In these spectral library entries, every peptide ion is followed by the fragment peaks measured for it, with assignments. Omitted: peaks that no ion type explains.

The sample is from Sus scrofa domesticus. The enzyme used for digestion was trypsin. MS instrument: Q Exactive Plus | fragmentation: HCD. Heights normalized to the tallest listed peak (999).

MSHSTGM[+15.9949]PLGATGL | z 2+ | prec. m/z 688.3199
110.071:76 (imm. H)
132.102:248 (y(1))
159.076:428 (internal-TG)
173.092:83 (internal-AT)
183.149:269 (internal-PL-CO)
189.123:394 (y(2))
211.144:70 (internal-PL)
212.102:75 (internal-GAT-H2O)
230.113:143 (internal-GAT)
245.096:55 (internal-M[+15.9949]P)
268.165:103 (internal-PLG)
272.160:65 (y(3)-H2O)
287.135:69 (internal-GATG)
290.170:505 (y(3))
338.127:55 (b(3)-H2O)
339.203:96 (internal-PLGA)
343.197:103 (y(4)-H2O)
356.137:83 (b(3))
374.641:127 (b(7)²⁺)
400.218:165 (y(5)-H2O)
418.229:77 (y(5))
423.167:120 (b(8)²⁺)
440.250:70 (internal-PLGAT)
443.169:72 (b(4))
479.707:94 (b(9)²⁺)
499.214:49 (b(10)-H2O²⁺)
508.220:303 (b(10)²⁺)
526.205:57 (b(5)-H2O)
543.739:90 (b(11)²⁺)
583.227:52 (b(6)-H2O)
585.257:70 (b(12)-H2O²⁺)
601.239:164 (b(6))
610.354:61 (y(7)-H2O)
628.366:269 (y(7))
684.275:116 (b(7)-CH4SO)
730.263:128 (b(7)-H2O)
748.273:999 (b(7))
894.414:87 (b(9)-CH4SO)
930.414:89 (a(9))
951.430:70 (b(10)-CH4SO)
958.409:256 (b(9))
1015.433:163 (b(10))
1022.472:145 (b(11)-CH4SO)
1086.468:255 (b(11))
Match probability: 99%

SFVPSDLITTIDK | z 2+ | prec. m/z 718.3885
120.081:387 (imm. F)
129.102:85 (y(1)-H2O)
147.113:130 (y(1))
157.097:80 (internal-PS-CO)
169.134:88 (internal-VP-CO)
185.092:100 (internal-PS)
197.128:82 (internal-VP)
201.123:66 (internal-DL-CO)
207.113:837 (a(2))
215.139:69 (internal-IT)
229.118:52 (internal-DL)
235.108:999 (b(2))
262.140:69 (y(2))
300.119:122 (internal-PSD)
334.176:86 (b(3))
342.202:67 (internal-DLI)
344.197:60 (internal-FVP)
375.223:149 (y(3))
413.203:123 (internal-PSDL)
476.271:77 (y(4))
526.286:67 (internal-PSDLI)
551.804:207 (y(10)²⁺)
577.319:143 (y(5))
601.337:40 (y(11)²⁺)
627.334:48 (internal-PSDLIT)
690.399:103 (y(6))
918.510:92 (y(8))
1005.547:138 (y(9))
1102.599:597 (y(10))
Match probability: 99%

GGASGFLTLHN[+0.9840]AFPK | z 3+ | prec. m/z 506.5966
101.071:140 (internal-GA-CO)
110.071:154 (imm. H)
115.050:399 (b(2))
120.081:999 (imm. F)
129.066:88 (internal-GA)
129.102:207 (y(1)-H2O)
130.086:58 (y(1)-NH3)
131.081:126 (internal-AS-CO)
141.066:565 (internal-AS-H2O)
145.061:47 (internal-SG)
147.113:142 (y(1))
159.076:156 (internal-AS)
177.102:209 (internal-GF-CO)
186.087:411 (b(3))
187.144:84 (internal-LT-CO)
198.087:75 (internal-GAS-H2O)
205.097:127 (internal-GF)
215.139:74 (internal-LT)
216.097:54 (internal-GAS)
226.155:207 (y(2)-H2O)
244.165:946 (y(2))
245.124:65 (a(4))
253.092:76 (internal-HN[+0.9840])
255.108:71 (b(4)-H2O)
273.119:87 (b(4))
292.128:313 (internal-SGF)
318.180:57 (internal-GFL)
324.130:66 (internal-HN[+0.9840]A)
357.681:213 (y(6)²⁺)
391.234:128 (y(3))
414.223:123 (y(7)²⁺)
419.228:48 (internal-GFLT)
462.270:212 (y(4))
464.747:254 (y(8)²⁺)
471.198:200 (internal-HN[+0.9840]AF)
512.284:52 (y(9)-H2O²⁺)
521.289:306 (y(9)²⁺)
577.297:227 (y(5))
594.823:132 (y(10)²⁺)
623.334:194 (y(11)²⁺)
657.844:48 (y(12)-H2O²⁺)
666.850:298 (y(12)²⁺)
714.356:533 (y(6))
827.438:336 (y(7))
928.487:555 (y(8))
1041.571:189 (y(9))
Match probability: 99%

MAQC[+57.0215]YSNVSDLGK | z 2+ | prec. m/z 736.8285
101.071:945 (imm. Q)
104.053:421 (imm. M)
175.090:447 (a(2))
186.123:798 (y(2)-H2O)
203.085:355 (b(2))
204.134:800 (y(2))
519.276:791 (y(5))
626.784:895 (y(11)-H2O²⁺)
819.415:992 (y(8))
982.476:475 (y(9))
1142.508:999 (y(10))
Match probability: 99%

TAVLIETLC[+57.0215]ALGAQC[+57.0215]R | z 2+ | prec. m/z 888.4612
129.066:113 (internal-GA)
143.118:126 (internal-AV-CO)
145.097:110 (a(2))
171.113:101 (internal-AV)
173.092:649 (b(2))
175.119:374 (y(1))
185.165:149 (internal-VL-CO)
197.129:87 (internal-TL-H2O)
199.180:178 (internal-LI-CO)
213.160:210 (internal-VL)
215.139:124 (internal-TL)
227.175:153 (internal-LI)
272.160:998 (b(3))
335.149:152 (y(2))
357.250:133 (a(4))
367.233:157 (b(4)-H2O)
385.244:621 (b(4))
463.206:195 (y(3))
498.328:114 (b(5))
534.245:225 (y(4))
591.267:939 (y(5))
704.348:346 (y(6))
710.408:172 (b(7)-H2O)
775.388:278 (y(7))
935.415:997 (y(8))
1048.504:421 (y(9))
1149.547:609 (y(10))
1260.572:105 (y(11)-H2O)
1278.593:999 (y(11))
1391.682:384 (y(12))
1504.750:222 (y(13))
Match probability: 99%

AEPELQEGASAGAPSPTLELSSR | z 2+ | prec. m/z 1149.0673
227.102:282 (internal-EP)
340.186:220 (internal-PEL)
462.266:162 (y(4))
468.244:334 (internal-PELQ)
540.266:185 (b(5))
597.288:118 (internal-PELQE)
668.327:131 (b(6))
902.486:197 (y(8))
925.422:102 (b(9))
1049.018:190 (y(21)²⁺)
1086.578:999 (y(10))
1157.605:177 (y(11))
1214.634:629 (y(12))
1285.661:187 (y(13))
1372.696:370 (y(14))
1443.745:147 (y(15))
1500.749:305 (y(16))
1629.794:264 (y(17))
Match probability: 99%